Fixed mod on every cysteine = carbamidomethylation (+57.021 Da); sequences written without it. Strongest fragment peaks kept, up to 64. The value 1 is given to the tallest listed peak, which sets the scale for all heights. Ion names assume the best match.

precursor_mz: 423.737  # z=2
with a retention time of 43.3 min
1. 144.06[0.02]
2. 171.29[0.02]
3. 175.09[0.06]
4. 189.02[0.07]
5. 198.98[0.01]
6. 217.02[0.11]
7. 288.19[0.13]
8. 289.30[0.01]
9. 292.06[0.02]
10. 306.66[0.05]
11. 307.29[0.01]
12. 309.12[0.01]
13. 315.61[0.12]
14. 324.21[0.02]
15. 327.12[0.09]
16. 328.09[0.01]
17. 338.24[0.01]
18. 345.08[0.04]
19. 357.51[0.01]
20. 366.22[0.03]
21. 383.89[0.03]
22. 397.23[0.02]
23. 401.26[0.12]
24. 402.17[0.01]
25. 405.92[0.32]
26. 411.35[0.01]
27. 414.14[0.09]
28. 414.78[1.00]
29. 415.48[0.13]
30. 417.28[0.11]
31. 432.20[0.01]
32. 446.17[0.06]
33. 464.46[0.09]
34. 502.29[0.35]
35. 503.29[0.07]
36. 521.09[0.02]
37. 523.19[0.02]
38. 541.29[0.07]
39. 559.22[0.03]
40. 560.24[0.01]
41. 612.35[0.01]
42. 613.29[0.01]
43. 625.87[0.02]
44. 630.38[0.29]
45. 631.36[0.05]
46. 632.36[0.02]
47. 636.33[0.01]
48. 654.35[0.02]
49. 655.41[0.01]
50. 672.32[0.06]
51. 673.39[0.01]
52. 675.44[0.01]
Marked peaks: 414.78 (precursor-H2O++), 502.29 (y4), 630.38 (y5), 288.19 (y2), 415.48 (precursor-NH3++), 401.26 (y3), 315.61 (y5++), 217.02 (b2), 327.12 (b3-H2O), 541.29 (b5-H2O), 503.29 (y4 iso1), 189.02 (a2), 175.09 (y1), 672.32 (b6), 446.17 (b4), 306.66 (y5-H2O++), 631.36 (y5 iso1), 345.08 (b3), 366.22 (y6++), 559.22 (b5), 402.17 (y3 iso1), 673.39 (b6 iso1), 560.24 (b5 iso1)
Proposed peptide: DTQTLLR
Conf.: almost certain, 99%
Alternative assignments: none found
PTMs: none
Formula: C35H63N11O13
Calculated monoisotopic mass: 845.4607 Da
Bond coverage: 6 of 6
Protein: Succinyl-diaminopimelate desuccinylase (HNR31_000615, A0A7W0BXB9)
Precursor neutral mass: 845.459 Da
Order not shown by the fragments: none

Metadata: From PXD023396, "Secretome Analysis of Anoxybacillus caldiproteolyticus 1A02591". Sampled organism(s): Thermaerobacillus caldiproteolyticus. Proteins were cut into peptides with trypsin. Mass spectrometer: LTQ Orbitrap Elite. Fragmentation method: CID. Fragments were measured at unit resolution, so match them within 0.5 m/z.